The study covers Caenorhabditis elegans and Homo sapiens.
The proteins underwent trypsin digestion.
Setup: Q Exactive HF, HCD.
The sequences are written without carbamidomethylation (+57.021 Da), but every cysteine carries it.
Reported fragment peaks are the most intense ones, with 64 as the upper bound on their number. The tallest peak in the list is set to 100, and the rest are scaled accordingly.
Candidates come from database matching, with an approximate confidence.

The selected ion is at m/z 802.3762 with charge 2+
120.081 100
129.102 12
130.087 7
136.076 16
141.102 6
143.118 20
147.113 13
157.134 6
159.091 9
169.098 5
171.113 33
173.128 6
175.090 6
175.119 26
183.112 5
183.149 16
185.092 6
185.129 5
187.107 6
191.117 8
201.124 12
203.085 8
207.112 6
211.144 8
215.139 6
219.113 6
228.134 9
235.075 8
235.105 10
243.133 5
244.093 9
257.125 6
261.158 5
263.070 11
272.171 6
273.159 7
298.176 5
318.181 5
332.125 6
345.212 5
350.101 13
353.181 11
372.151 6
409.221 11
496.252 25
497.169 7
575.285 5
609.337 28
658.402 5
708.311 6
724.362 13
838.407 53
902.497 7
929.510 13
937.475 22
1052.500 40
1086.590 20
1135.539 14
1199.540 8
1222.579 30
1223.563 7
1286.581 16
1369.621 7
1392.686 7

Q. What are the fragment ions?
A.
mz,ion
120.081,imm. F
838.407,y(7)
1052.500,y(9)
171.113,b(2)
1222.579,y(11)-64
609.337,y(5)
175.119,y(1)
496.252,y(4)
937.475,y(8)
143.118,a(2)
1286.581,y(11)
1135.539,y(10)-64
724.362,y(6)
350.101,int(SM(ox)D)
201.124,int(LS)
409.221,y(3)
263.070,int(M(ox)D)
235.075,int(SM(ox))
1199.540,y(10)
191.117,int(AF-28)
497.169,int(FSM(ox)D)
173.128,int(LS-28)
219.113,int(AF)
708.311,y(12)-18^2
183.112,int(LS-18)
318.181,b(3)

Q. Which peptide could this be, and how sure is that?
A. VAFSM(ox)DVNDLSSFR
Match probability: 99%